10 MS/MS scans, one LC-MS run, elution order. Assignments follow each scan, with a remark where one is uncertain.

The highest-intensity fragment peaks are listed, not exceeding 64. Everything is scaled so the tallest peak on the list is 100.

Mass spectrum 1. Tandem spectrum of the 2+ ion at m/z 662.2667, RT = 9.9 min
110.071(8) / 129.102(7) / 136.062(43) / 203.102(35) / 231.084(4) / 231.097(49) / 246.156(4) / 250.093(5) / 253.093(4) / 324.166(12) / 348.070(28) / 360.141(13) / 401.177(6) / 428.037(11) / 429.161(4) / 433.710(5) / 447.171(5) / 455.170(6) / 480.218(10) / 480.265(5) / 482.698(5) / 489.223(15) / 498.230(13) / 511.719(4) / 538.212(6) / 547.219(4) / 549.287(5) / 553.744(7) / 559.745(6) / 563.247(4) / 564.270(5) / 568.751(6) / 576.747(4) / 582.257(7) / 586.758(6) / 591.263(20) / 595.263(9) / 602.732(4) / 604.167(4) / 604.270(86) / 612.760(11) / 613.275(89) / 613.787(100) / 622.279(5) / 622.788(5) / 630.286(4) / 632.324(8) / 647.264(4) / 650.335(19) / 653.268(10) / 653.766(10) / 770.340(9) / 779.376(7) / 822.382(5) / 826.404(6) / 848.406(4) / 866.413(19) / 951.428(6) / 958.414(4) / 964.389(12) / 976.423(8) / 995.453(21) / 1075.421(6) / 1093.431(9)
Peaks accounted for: 110.07 imm. H | 203.10 a(2) | 231.10 b(2) | 324.17 y(3) | 360.14 b(3) | 429.16 b(4)-H2O | 433.71 y(8)-H3PO4++ | 447.17 b(4) | 480.27 y(4) | 482.70 y(8)++ | 498.23 y(9)-H3PO4++ | 538.21 y(9)-H2O++ | 547.22 y(9)++ | 549.29 y(5)-H3PO4 | 568.75 b(10)-H3PO4++ | 602.73 y(10)-H2O++ | 613.28 precursor-H3PO4++ | 647.26 y(5) | 650.34 y(6)-H3PO4 | 779.38 y(7)-H3PO4 | 866.41 y(8)-H3PO4 | 964.39 y(8) | 995.45 y(9)-H3PO4 | 1075.42 y(9)-H2O | 1093.43 y(9)
Putative IDs:
  TEESETS(+79.97)RPHA (confidence 95%)
Stretches of unproven order: T1-E2, E5-T6, P9-A11

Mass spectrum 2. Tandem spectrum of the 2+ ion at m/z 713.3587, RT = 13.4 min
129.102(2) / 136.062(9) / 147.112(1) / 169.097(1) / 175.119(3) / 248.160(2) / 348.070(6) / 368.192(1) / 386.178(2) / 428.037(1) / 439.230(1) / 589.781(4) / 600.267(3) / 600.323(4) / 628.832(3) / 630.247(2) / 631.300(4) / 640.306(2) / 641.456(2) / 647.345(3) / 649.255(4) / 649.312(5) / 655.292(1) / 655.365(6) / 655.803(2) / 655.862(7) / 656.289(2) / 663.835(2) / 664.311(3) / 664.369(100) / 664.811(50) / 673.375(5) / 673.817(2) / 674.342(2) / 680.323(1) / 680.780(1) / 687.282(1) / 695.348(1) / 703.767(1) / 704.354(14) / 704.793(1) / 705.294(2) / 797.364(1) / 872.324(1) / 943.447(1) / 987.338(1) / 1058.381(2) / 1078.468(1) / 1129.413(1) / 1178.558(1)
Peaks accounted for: 129.10 y(1)-H2O | 147.11 y(1) | 248.16 y(2) | 589.78 b(9)++ | 631.30 b(10)-H2O++ | 640.31 b(10)++ | 664.37 precursor-H3PO4++ | 704.35 precursor-H2O++ | 1178.56 b(9)
Putative IDs:
  VVIRRS(+79.97)EEETK (confidence 90%)
Stretches of unproven order: V1-E9

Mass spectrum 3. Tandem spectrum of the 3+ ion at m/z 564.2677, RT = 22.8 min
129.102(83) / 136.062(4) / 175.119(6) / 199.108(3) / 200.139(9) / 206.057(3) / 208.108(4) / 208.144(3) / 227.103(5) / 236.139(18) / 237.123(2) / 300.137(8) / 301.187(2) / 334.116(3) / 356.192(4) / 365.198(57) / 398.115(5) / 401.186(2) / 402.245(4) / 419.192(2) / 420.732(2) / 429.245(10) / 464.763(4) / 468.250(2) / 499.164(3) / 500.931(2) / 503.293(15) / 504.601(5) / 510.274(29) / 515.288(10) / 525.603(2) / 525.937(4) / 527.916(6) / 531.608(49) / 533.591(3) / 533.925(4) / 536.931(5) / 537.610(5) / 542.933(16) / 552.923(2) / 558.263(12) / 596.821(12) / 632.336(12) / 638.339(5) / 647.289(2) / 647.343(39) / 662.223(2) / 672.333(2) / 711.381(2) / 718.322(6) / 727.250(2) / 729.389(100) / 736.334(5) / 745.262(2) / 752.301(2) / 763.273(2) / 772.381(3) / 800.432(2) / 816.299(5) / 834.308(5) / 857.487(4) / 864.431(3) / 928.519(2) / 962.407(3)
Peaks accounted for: 175.12 y(1) | 199.11 PE-CO internal | 200.14 AK internal | 227.10 PE internal | 300.14 b(2)-H2O | 301.19 TAK internal | 356.19 y(6)-H2O++ | 365.20 y(6)++ | 401.19 b(3)-H3PO4 | 402.25 y(3) | 420.73 y(7)-NH3++ | 429.25 y(7)++ | 464.76 y(8)++ | 499.16 b(3) | 503.29 y(4) | 515.29 y(9)++ | 531.61 precursor-H3PO4+++ | 542.93 precursor-CH4SO+++ | 558.26 precursor-H2O+++ | 596.82 y(10)++ | 632.34 y(5) | 638.34 y(11)-H3PO4++ | 662.22 b(4) | 711.38 y(6)-H2O | 729.39 y(6) | 736.33 b(6)-H3PO4 | 745.26 b(5)-H2O | 763.27 b(5) | 816.30 b(6)-H2O | 834.31 b(6) | 857.49 y(7) | 864.43 b(7)-H3PO4 | 928.52 y(8) | 962.41 b(7)
Putative IDs:
  (+42.01)-M(+15.99)KT(+79.97)YTAKPETVQR (confidence 99%)
Stretches of unproven order: M1-T3, V11-Q12

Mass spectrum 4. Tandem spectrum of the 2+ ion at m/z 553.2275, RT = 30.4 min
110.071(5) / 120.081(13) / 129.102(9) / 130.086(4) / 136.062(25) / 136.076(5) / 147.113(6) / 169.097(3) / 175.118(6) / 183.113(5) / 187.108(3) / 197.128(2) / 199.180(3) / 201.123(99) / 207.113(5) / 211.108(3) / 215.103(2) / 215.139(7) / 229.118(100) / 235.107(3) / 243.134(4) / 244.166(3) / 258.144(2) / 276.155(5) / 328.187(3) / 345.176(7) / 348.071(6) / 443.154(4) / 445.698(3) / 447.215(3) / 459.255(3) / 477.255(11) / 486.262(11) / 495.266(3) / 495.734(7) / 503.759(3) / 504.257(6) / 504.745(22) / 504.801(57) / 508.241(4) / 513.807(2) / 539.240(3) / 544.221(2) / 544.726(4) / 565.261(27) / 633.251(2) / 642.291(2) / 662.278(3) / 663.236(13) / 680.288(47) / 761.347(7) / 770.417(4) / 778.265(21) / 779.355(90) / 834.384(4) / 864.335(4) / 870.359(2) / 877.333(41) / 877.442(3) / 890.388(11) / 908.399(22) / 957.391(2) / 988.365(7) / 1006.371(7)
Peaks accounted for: 129.10 y(1)-H2O | 130.09 y(1)-NH3 | 136.08 imm. Y | 147.11 y(1) | 187.11 VD-CO internal | 201.12 a(2) | 211.11 b(2)-H2O | 215.10 VD internal | 229.12 b(2) | 258.14 y(2)-H2O | 276.16 y(2) | 328.19 b(3) | 345.18 y(3)-H3PO4 | 443.15 y(3) | 508.24 y(4)-H3PO4 | 544.22 precursor-H2O++ | 565.26 y(5)-H3PO4 | 663.24 y(5) | 680.29 y(6)-H3PO4 | 778.27 y(6) | 779.36 y(7)-H3PO4 | 877.33 y(7) | 908.40 y(8)-H3PO4 | 988.37 y(8)-H2O | 1006.37 y(8)
Putative IDs:
  VEVDGYS(+79.97)EK (confidence 99%)
Stretches of unproven order: G5-Y6

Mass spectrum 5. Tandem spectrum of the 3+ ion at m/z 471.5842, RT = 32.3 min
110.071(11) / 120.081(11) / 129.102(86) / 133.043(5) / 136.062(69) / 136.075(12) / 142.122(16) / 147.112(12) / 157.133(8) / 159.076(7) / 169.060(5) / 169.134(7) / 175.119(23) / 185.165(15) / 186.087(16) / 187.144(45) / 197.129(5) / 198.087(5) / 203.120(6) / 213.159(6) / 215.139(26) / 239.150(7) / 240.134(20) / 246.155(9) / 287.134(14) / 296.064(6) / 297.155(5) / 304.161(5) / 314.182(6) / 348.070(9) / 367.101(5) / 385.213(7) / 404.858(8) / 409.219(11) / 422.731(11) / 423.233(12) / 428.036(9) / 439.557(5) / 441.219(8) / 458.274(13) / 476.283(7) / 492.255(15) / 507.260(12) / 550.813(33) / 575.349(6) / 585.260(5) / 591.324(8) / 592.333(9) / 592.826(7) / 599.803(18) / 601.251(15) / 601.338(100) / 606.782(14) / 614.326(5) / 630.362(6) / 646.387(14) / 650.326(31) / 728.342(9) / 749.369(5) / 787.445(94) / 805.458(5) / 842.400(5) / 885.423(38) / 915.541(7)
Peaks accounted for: 136.08 imm. Y | 159.08 TG internal | 175.12 y(1) | 186.09 GQ internal | 187.14 a(2) | 197.13 b(2)-H2O | 215.14 b(2) | 246.16 y(2) | 287.13 TGQ internal | 314.18 GQK internal | 409.22 y(3) | 458.27 y(8)-H3PO4++ | 492.26 y(4)-H3PO4 | 507.26 y(8)++ | 550.81 y(10)-H3PO4++ | 591.32 y(5)-H3PO4 | 599.80 y(10)++ | 601.34 y(11)-H3PO4++ | 650.33 y(11)++ | 787.45 y(7)-H3PO4 | 885.42 y(7) | 915.54 y(8)-H3PO4
Putative IDs:
  ITGQKPVVT(+79.97)YAR (confidence 99%)
Stretches of unproven order: G3-Q4, P6-T9

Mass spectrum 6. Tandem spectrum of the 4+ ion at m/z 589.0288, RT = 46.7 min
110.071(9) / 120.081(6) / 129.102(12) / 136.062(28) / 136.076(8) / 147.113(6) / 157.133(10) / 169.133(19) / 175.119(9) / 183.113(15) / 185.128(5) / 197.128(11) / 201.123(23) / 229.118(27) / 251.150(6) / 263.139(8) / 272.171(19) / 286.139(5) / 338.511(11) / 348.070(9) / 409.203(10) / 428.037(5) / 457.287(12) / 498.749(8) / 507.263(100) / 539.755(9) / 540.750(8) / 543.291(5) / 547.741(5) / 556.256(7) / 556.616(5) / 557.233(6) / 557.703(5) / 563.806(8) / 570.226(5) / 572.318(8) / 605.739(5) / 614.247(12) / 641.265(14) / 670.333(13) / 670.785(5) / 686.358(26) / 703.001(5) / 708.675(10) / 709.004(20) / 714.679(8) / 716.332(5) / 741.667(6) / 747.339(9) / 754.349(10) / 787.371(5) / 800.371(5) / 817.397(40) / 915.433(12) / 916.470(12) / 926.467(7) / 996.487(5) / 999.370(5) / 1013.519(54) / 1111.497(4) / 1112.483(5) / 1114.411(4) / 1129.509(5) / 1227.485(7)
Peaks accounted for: 169.13 PV-CO internal | 175.12 y(1) | 197.13 PV internal | 201.12 a(2) | 229.12 b(2) | 272.17 y(2) | 286.14 b(3) | 338.51 y(9)+++ | 409.20 y(7)++ | 457.29 y(4) | 498.75 y(9)-NH3++ | 507.26 y(9)++ | 563.81 y(10)++ | 572.32 y(5) | 605.74 b(12)-NH3++ | 614.25 b(12)++ | 670.33 b(14)-H3PO4++ | 670.79 b(13)++ | 686.36 y(6) | 747.34 y(21)+++ | 800.37 b(8)-H3PO4 | 817.40 y(7) | 916.47 y(8) | 996.49 y(9)-NH3 | 1013.52 y(9) | 1111.50 y(21)-H2O++ | 1129.51 b(12)-H3PO4 | 1227.49 b(12)
Putative IDs:
  LDGTS(+79.97)DKTGTGNLPVMNDGKPR (confidence 30%)
  LDGTSDKTGT(+79.97)GNLPVMNDGKPR (confidence 25%)
  LDGTSDKT(+79.97)GTGNLPVMNDGKPR (confidence 20%)
  LDGT(+79.97)SDKTGTGNLPVMNDGKPR (confidence 20%)

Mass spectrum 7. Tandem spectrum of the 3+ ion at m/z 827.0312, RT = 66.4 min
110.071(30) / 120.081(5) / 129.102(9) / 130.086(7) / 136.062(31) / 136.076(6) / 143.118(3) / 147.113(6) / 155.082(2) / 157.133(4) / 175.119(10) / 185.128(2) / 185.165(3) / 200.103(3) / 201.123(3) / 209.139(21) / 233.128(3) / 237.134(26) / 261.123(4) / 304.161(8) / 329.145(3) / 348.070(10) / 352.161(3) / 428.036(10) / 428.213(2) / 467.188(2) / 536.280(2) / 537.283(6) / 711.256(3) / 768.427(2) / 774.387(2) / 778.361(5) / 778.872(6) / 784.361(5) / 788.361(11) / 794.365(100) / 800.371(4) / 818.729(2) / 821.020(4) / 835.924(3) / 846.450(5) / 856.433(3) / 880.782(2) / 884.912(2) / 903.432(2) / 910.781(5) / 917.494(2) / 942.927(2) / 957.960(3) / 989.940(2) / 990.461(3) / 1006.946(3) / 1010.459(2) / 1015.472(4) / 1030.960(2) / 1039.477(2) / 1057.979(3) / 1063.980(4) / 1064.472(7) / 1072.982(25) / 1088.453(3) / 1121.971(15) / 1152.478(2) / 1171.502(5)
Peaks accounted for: 110.07 imm. H | 157.13 LA-CO internal | 175.12 y(1) | 185.13 LA internal | 209.14 a(2) | 237.13 b(2) | 304.16 y(2) | 352.16 b(3) | 467.19 b(4) | 537.28 y(8)++ | 711.26 b(6) | 794.37 precursor-H3PO4+++ | 821.02 precursor-H2O+++ | 835.92 y(14)-H3PO4++ | 884.91 y(14)++ | 957.96 y(16)-H3PO4++ | 1006.95 y(16)++ | 1015.47 y(17)-H3PO4++ | 1039.48 b(18)-H3PO4++ | 1072.98 y(18)-H3PO4++ | 1088.45 b(18)++ | 1121.97 y(18)++ | 1152.48 b(10) | 1171.50 y(19)++
Putative IDs:
  HVDDEDEQLASS(+79.97)LREELEER (confidence 55%)
  HVDDEDEQLAS(+79.97)SLREELEER (confidence 35%)

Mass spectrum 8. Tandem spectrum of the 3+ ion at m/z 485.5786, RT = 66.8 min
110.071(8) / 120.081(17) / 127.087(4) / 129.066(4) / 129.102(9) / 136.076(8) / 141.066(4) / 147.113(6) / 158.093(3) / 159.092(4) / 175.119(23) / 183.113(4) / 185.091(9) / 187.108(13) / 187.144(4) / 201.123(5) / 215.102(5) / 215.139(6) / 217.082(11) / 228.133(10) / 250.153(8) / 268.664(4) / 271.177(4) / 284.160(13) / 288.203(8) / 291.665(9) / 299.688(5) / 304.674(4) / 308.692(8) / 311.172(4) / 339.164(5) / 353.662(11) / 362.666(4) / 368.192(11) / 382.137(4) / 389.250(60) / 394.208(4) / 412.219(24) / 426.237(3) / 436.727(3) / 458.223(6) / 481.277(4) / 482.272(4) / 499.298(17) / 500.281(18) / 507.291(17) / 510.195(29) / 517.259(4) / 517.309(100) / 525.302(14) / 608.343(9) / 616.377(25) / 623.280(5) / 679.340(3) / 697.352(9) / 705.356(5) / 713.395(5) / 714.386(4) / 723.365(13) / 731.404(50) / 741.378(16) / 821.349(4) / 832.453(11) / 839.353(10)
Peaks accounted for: 158.09 y(1)-NH3 | 175.12 y(1) | 183.11 TV-H2O internal | 185.09 b(2)-H3PO4 | 187.11 DV-CO internal | 187.14 LT-CO internal | 201.12 TV internal | 215.10 DV internal | 215.14 LT internal | 217.08 TD internal | 228.13 VQ internal | 250.15 y(4)-H2O++ | 271.18 y(2)-NH3 | 284.16 b(3)-H3PO4 | 288.20 y(2) | 299.69 y(5)-H2O++ | 308.69 y(5)++ | 382.14 b(3) | 389.25 y(3) | 412.22 b(4)-H3PO4 | 458.22 QLTD internal | 499.30 y(4)-H2O | 500.28 y(4)-NH3 | 510.20 b(4) | 517.31 y(4) | 525.30 b(5)-H3PO4 | 616.38 y(5) | 623.28 b(5) | 713.40 y(6)-H2O | 731.40 y(6) | 741.38 b(7)-H3PO4 | 821.35 b(7)-H2O | 832.45 y(7) | 839.35 b(7)
Putative IDs:
  T(+79.97)TVQLTDVQTLR (confidence 60%)
  TT(+79.97)VQLTDVQTLR (confidence 40%)

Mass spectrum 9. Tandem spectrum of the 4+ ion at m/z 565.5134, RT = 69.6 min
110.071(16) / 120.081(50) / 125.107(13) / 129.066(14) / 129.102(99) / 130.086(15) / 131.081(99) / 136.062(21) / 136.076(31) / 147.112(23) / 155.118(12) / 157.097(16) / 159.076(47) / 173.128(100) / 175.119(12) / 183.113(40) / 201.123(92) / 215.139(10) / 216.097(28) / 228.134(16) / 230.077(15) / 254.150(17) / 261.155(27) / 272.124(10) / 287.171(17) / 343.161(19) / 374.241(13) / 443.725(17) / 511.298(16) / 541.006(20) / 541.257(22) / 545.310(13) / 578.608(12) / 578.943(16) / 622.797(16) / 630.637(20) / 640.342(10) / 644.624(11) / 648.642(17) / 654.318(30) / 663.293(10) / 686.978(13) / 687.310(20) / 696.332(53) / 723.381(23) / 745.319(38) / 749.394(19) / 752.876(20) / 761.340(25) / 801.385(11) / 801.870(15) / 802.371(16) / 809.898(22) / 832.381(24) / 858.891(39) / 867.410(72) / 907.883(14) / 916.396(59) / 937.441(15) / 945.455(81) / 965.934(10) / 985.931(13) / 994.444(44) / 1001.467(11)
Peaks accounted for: 110.07 imm. H | 120.08 imm. F | 129.07 AG internal | 129.10 y(1)-H2O | 130.09 y(1)-NH3 | 131.08 y(2)++ | 136.08 imm. Y | 147.11 y(1) | 157.10 GV internal | 159.08 SA internal | 173.13 a(2) | 183.11 b(2)-H2O | 201.12 b(2) | 216.10 SAG internal | 228.13 NL internal | 230.08 DN internal | 254.15 b(3)-H2O | 261.16 y(2) | 272.12 GVD internal | 343.16 DNL internal | 374.24 y(3) | 443.73 y(7)-H3PO4++ | 511.30 y(4) | 622.80 y(10)-H3PO4++ | 640.34 y(5) | 663.29 y(16)+++ | 686.98 y(17)+++ | 687.31 y(17)+++ isotope | 696.33 y(11)-H3PO4++ | 723.38 y(6)-H3PO4 | 745.32 y(11)++ | 752.88 y(12)-H3PO4++ | 801.87 y(12)++ | 802.37 y(12)++ isotope | 809.90 y(13)-H3PO4++ | 858.89 y(13)++ | 867.41 y(14)-H3PO4++ | 907.88 y(14)-NH3++ | 916.40 y(14)++ | 945.46 y(16)-H3PO4++ | 965.93 y(15)++ | 985.93 y(16)-NH3++ | 994.44 y(16)++ | 1001.47 y(8)-H3PO4
Putative IDs:
  LSAGVDNLFDKDYT(+79.97)EHLNK (confidence 99%)
Stretches of unproven order: L1-S2, F9-T14

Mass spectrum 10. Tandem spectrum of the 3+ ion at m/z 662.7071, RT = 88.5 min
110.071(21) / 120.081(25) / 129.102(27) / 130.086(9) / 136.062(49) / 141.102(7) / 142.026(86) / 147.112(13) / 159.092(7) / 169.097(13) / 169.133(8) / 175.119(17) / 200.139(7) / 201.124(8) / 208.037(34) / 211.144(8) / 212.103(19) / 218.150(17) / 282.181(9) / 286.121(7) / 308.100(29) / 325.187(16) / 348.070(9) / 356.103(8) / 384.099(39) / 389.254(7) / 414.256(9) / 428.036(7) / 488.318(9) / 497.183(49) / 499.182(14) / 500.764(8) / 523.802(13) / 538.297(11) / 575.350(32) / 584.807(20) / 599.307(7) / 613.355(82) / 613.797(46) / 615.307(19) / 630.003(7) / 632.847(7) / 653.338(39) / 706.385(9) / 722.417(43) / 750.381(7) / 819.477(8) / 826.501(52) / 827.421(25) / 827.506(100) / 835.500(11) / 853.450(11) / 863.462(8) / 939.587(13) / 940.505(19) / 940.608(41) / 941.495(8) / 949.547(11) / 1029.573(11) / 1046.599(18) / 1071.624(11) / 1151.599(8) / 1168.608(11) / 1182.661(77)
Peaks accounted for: 120.08 b(2)-H2O++ | 175.12 y(1) | 389.25 y(3) | 488.32 y(4) | 523.80 y(9)++ | 575.35 y(5) | 599.31 b(5) | 632.85 b(11)++ | 706.39 b(12)++ | 722.42 y(6) | 827.42 b(7) | 835.50 y(7) | 940.51 b(8) | 949.55 y(8) | 1029.57 y(9)-NH3 | 1046.60 y(9) | 1151.60 b(10)
Putative IDs:
  KQLNDLDLPNLFSVTLR (confidence 99%)
Stretches of unproven order: K1-D5, L6-D7, T15-L16

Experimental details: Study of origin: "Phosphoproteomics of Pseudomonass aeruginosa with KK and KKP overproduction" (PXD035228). The sample was taken from Pseudomonas aeruginosa PAO1. Cleavage enzyme: trypsin. Fragmentation was carried out by HCD, with Q Exactive HF as the instrument.